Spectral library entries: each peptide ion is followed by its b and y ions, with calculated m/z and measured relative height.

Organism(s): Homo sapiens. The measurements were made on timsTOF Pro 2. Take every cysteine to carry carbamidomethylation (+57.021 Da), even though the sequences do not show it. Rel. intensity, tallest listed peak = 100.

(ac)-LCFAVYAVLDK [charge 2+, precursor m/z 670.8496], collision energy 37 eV
262.140/44 <y2>;
375.224/76 <y3>;
474.292/23 <y4>;
867.407/100 <b7>;
966.475/94 <b8>;
1079.559/43 <b9>;
1194.586/58 <b10>

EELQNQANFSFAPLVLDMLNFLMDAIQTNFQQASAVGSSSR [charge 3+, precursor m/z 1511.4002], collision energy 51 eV
175.119/7 <y1>;
262.151/80 <y2>;
375.691/7 <y8++>;
493.237/63 <y5>;
592.305/55 <y6>;
663.342/28 <y7>;
750.374/57 <y8>;
784.377/67 <y15++>;
813.374/34 <b7>;
933.951/7 <y18++>;
949.470/7 <y10>;
1567.746/18 <y15>;
1577.289/100 <y29++>

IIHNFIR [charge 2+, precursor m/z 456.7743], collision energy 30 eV
364.234/21 <b3>;
435.271/22 <y3>;
549.314/45 <y4>;
625.346/24 <b5>;
686.373/100 <y5>;
799.457/32 <y6>

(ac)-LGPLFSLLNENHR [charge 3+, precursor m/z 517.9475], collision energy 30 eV
312.178/33 <y2>;
426.221/19 <y3>;
448.241/62 <y7++>;
491.757/49 <y8++>;
555.263/17 <y4>;
565.291/61 <y9++>;
621.833/57 <y10++>;
669.306/28 <y5>;
670.359/52 <y11++>;
698.870/100 <y12++>;
782.390/21 <y6>;
895.474/22 <y7>;
982.506/38 <y8>;
1129.575/33 <y9>

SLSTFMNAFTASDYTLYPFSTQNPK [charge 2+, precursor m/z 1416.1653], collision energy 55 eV
358.208/46 <y3>;
486.267/53 <y4>;
587.315/50 <y5>;
674.347/61 <y6>;
781.355/53 <b7>;
852.392/57 <b8>;
918.468/100 <y8>;
999.460/74 <b9>;
1081.531/61 <y9>;
1100.508/22 <b10>;
1171.545/9 <b11>;
1194.615/65 <y10>;
1373.604/36 <b13>;
1458.726/39 <y12>;
1536.667/43 <b14>

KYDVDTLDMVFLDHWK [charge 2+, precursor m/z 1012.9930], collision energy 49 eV
333.192/100 <y2>;
470.251/58 <y3>;
621.288/52 <b5>;
698.362/29 <y5>;
845.430/30 <y6>;
950.447/23 <b8>;
1075.539/24 <y8>;
1081.487/10 <b9>

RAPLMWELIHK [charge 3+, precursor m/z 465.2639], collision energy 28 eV
284.172/61 <y2>;
325.198/41 <b3>;
378.205/48 <b6++>;
397.256/38 <y3>;
438.282/32 <b4>;
510.340/76 <y4>;
535.297/65 <y8++>;
569.323/52 <b5>;
639.382/100 <y5>;
755.402/20 <b6>;
825.462/24 <y6>;
884.445/18 <b7>;
956.502/37 <y7>;
1247.672/4 <b10>

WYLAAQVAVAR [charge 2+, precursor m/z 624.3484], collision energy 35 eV
345.224/39 <y3>;
350.150/49 <b2>;
416.262/47 <y4>;
463.234/80 <b3>;
515.330/84 <y5>;
534.271/47 <b4>;
605.308/42 <b5>;
643.389/27 <y6>;
714.426/27 <y7>;
733.367/33 <b6>;
785.463/100 <y8>;
898.547/92 <y9>;
903.472/31 <b8>;
1002.541/63 <b9>;
1061.610/42 <y10>